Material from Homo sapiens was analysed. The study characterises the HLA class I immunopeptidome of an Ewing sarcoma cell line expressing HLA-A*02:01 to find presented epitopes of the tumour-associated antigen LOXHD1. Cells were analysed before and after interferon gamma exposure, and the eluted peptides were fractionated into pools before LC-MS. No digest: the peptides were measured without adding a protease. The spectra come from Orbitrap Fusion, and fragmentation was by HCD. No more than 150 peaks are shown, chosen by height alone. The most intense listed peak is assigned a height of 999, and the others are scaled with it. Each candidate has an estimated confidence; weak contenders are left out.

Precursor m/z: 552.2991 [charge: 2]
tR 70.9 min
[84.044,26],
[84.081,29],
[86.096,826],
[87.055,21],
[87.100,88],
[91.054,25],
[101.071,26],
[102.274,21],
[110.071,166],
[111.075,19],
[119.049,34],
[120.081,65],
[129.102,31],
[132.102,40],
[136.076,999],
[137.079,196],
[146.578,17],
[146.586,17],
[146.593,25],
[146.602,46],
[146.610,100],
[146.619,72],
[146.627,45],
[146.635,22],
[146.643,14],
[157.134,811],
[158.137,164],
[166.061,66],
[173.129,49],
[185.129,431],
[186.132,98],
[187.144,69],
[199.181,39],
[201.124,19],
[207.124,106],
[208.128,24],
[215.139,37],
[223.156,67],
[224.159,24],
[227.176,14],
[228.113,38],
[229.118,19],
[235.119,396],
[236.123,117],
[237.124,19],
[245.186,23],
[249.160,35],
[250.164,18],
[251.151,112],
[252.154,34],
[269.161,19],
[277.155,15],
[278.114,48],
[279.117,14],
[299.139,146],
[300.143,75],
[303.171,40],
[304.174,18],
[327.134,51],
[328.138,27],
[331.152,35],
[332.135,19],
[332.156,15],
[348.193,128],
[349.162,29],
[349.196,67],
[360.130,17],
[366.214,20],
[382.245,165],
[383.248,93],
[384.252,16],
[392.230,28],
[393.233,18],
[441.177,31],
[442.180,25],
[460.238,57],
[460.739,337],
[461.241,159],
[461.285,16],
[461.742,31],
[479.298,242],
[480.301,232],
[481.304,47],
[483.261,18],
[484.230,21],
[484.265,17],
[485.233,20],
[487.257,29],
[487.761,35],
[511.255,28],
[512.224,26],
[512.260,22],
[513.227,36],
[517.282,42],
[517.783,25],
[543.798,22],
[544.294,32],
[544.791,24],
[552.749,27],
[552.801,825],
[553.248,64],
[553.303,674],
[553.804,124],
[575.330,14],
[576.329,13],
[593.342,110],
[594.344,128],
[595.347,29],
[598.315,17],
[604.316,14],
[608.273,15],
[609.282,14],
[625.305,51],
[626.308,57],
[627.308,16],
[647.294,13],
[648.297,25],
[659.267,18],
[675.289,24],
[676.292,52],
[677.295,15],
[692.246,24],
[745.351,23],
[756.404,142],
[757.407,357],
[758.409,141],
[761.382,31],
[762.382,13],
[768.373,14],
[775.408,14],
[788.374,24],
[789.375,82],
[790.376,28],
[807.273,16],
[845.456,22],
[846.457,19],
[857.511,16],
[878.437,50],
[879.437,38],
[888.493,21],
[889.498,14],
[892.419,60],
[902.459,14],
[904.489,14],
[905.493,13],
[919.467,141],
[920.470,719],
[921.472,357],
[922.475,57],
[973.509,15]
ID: ALYYNPHLL - 0.99
Modified residues: none
Molecular formula: C54H78N12O13
Protein match: Importin-7 (IPO7, O95373)
Taxon: Homo sapiens
Residues the ladder does not order: A1-L2
What each peak is: 86.10 imm. L/I, 87.06 imm. N, 87.10 imm. L/I M+1, 110.07 imm. H, 111.08 imm. H M+1, 132.10 y1, 136.08 imm. Y, 137.08 imm. Y M+1, 157.13 a2, 158.14 a2 M+1, 185.13 b2, 186.13 b2 M+1, 207.12 int(PH-28), 208.13 int(PH-28) M+1, 223.16 int(HL-28), 224.16 int(HL-28) M+1, 227.18 y2-18, 235.12 int(PH), 236.12 int(PH) M+1, 237.12 int(PH) M+2, 245.19 y2, 249.16 int(LY-28), 251.15 int(HL), 252.15 int(HL) M+1, 277.16 int(LY), 278.11 int(YN), 279.12 int(YN) M+1, 299.14 int(YY-28), 327.13 int(YY), 348.19 b3, 349.16 int(NPH), 349.20 b3 M+1, 382.25 y3, 383.25 y3 M+1, 384.25 y3 M+2, 441.18 int(YYN), 460.24 y7(2+), 461.29 y4-18, 479.30 y4, 483.26 a4, 511.26 b4, 512.22 int(YNPH), 593.34 y5, 608.27 b5-17, 625.31 b5, 756.40 y6, 919.47 y7